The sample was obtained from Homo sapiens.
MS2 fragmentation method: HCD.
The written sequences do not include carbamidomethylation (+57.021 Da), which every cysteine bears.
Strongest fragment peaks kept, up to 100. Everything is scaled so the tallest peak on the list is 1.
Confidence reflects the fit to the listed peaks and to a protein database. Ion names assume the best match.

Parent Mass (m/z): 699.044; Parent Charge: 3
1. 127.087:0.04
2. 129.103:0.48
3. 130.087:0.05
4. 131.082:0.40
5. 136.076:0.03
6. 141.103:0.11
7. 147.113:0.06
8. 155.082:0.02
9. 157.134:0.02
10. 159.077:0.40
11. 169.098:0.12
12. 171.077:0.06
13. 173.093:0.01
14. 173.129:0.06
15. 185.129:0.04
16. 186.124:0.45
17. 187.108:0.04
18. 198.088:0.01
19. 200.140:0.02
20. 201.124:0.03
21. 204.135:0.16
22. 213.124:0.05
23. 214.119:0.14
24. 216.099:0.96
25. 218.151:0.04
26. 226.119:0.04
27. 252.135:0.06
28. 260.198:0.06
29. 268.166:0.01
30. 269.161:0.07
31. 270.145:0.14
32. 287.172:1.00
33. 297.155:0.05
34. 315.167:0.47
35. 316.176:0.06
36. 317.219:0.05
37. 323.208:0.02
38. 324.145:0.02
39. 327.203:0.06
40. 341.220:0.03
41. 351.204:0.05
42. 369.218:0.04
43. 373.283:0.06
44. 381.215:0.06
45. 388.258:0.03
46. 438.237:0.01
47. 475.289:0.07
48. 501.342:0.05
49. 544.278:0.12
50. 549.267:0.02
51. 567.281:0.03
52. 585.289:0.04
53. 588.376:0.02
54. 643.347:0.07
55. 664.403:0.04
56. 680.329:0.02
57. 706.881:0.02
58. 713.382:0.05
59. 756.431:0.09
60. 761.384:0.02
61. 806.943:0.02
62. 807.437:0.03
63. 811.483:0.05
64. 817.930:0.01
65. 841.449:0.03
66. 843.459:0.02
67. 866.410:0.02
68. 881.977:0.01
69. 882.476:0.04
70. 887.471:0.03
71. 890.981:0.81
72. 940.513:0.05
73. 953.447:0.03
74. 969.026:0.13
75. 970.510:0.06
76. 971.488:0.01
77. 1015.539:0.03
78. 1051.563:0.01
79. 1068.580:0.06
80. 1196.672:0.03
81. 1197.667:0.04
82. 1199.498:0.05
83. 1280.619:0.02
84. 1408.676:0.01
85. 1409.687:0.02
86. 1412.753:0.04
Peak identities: y1 147.113, y2 260.198, y3 373.283, y4 501.342, y5 664.403, y7 940.513, y8 1068.580, y9 1196.672, y11 1412.753, y11 2+ 706.881, y13 2+ 806.943, y15 2+ 890.981, y17 2+ 969.026, b2 159.077, b3 216.099, b4 315.167, y1-H2O 129.103, y1-NH3 130.087, y15-H2O 2+ 881.977, y15-NH3 2+ 882.476, b3-H2O 198.088, b4-H2O 297.155, a2 131.082, a4 287.172, internal PA-CO 141.103, internal AT-H2O 155.082, internal PA 169.098, internal AT 173.093, internal TV-CO 173.129, internal VS 187.108, internal TV 201.124, internal PAT-H2O 252.135, internal VPA 268.166, internal PAT 270.145, internal PATVSE 585.289, immonium Y 136.076, y9 isotope 1197.667
Possible identities: {"SAGVPATVSEKQEFYQLLK": "99%"}
Mods: none
Chemical formula: C95H151N23O30
Monoisotopic mass: 2094.0997 Da
Protein: Ran-binding protein 6 (RANBP6, O60518)
Taxon: Homo sapiens
Neutral mass: 2094.110 Da
Residues the ladder does not order: S1-A2, P5-A6, T7-V8, S9-E10, E13-F14